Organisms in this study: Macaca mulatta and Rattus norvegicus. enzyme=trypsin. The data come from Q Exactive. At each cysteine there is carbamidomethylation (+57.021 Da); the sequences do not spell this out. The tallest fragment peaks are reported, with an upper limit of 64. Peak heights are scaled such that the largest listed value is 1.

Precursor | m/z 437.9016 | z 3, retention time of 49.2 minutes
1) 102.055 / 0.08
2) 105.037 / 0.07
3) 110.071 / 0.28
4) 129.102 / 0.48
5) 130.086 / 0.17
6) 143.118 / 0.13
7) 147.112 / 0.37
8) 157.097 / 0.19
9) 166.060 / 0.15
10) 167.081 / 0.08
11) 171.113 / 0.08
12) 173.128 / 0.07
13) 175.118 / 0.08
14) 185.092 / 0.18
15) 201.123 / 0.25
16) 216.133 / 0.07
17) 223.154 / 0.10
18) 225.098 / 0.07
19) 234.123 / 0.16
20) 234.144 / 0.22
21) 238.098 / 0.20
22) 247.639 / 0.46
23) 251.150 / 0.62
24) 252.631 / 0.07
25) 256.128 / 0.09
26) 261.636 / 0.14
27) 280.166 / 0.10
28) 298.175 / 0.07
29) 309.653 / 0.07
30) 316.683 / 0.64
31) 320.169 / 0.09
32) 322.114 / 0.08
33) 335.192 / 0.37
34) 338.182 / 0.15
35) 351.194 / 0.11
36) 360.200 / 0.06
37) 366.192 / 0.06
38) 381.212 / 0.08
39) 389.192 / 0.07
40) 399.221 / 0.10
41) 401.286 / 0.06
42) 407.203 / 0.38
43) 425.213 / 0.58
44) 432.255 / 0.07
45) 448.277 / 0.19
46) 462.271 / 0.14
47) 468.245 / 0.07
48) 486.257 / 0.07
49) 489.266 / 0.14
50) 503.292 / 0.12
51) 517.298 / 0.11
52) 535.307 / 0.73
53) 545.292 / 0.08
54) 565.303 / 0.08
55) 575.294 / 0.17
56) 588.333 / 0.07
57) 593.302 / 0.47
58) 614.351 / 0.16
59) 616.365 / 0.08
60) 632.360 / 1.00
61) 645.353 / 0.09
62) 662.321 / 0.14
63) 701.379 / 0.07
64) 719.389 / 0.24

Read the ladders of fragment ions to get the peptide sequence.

Neutral precursor mass: 1310.683 Da, from m/z 437.9016 at charge 3+.

y series, read from the C-terminus, beginning at water plus a proton (19.018):
y1 147.112: +128.094 = K
y2 234.144: +87.032 = S
y3 335.192: +101.048 = T
y4 448.277: +113.085 = L/I
y5 535.307: +87.030 = S
y6 632.360: +97.053 = P
y7 719.389: +87.029 = S
Intact peptide (MH+) less the final y ion: 592.30 = an unassigned stretch

Stepping through the b ions from the N-terminus, beginning from a proton (1.007):
b2 251.150: +250.143 = a gap (could be H + L/I, in either order)
b3 338.182: +87.032 = S
b4 425.213: +87.031 = S
b6 593.302: +168.089 = a gap (could be A + P, in either order)

Reading, N- to C-terminus: <250.143>SS<168.089>SPSLTSK (unresolved stretches are given as masses). Any L could be I.

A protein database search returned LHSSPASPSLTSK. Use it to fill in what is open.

LH accounts for the 250.143 gap (calc. 250.143).
PA accounts for the 168.089 gap (calc. 168.090).
Calculated mass 1310.683 Da; observed 1310.683 Da.

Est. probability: 99%
Interpreted peaks: 110.071: imm H; 129.102: y1-H2O; 130.086: y1-NH3; 147.112: y1; 157.097: int SP-CO; 167.081: int SP-H2O; 173.128: int SL-CO; 185.092: int SP; 201.123: int SL; 216.133: y2-H2O; 223.154: a2; 225.098: int HS; 234.144: y2; 251.150: b2; 252.631: b5-H2O^2; 256.128: int SPA; 261.636: b5^2; 280.166: int PSL-H2O; 298.175: int PSL; 316.683: y6^2; 320.169: b3-H2O; 335.192: y3; 338.182: b3; 351.194: y7-H2O^2; 360.200: y7^2; 399.221: int PSLT; 407.203: b4-H2O; 425.213: b4; 448.277: y4; 486.257: int PSLTS; 517.298: y5-H2O; 535.307: y5; 575.294: b6-H2O; 593.302: b6; 614.351: y6-H2O; 632.360: y6; 662.321: b7-H2O; 701.379: y7-H2O; 719.389: y7